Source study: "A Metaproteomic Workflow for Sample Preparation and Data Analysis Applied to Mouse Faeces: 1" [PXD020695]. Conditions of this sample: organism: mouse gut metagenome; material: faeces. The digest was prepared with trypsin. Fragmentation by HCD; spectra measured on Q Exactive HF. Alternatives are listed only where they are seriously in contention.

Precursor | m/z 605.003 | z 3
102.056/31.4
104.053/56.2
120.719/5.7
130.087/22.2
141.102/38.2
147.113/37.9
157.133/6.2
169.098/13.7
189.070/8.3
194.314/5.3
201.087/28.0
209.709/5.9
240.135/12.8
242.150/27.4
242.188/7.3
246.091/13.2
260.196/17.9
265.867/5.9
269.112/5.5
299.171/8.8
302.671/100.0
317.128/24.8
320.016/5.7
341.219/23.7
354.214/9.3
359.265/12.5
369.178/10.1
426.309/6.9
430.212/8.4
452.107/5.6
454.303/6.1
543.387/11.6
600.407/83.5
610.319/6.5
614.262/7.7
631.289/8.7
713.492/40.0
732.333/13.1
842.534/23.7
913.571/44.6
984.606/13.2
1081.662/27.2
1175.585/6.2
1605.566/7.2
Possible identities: no reliable match
Observed mass: 1811.987 Da